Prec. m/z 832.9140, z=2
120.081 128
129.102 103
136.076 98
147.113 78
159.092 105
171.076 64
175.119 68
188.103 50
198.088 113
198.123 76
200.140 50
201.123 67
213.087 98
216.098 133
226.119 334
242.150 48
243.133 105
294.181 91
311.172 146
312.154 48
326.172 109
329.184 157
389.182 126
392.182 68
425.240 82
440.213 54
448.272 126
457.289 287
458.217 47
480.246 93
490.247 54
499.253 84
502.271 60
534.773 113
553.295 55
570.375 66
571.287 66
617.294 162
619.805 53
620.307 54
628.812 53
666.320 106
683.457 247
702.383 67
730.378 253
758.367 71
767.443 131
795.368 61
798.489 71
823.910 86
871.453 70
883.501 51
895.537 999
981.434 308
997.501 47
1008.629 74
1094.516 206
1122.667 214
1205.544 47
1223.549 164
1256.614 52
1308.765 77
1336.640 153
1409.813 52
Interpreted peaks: y1 (147.113), y2 (294.181), y4 (480.246), y5 (666.320), y6 (795.368), y8 (981.434), y9 (1094.516), y10 (1223.549), y11 (1336.640), b2 (216.098), b3 (329.184), y1-18 (129.102), y10-18 (1205.544), b2-18 (198.088), b3-18 (311.172), b3-17 (312.154), b4-17 (425.240), b5-18 (553.295), a2 (188.103), precursor-18^2+ (823.910), imm(F) (120.081), imm(W) (159.092)
Likeliest peptide: QSILELGEEWGEFK - very strong, 99%
Mods: none
Molecular formula: C76H113N17O25
Monoisotopic mass: 1663.8094 Da
Error: +2.5 ppm
Intensity explained: 33%
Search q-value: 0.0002
Neutral mass: 1663.813 Da
Order not fixed by the main ion series: Q1-S2, G7-E8, G11-E12

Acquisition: Single run from the rat cardiomyoblast cell line H9c2, labelled GA. Recorded for this sample: strain: H9c2. Digestion was done with trypsin. Fragmented using HCD.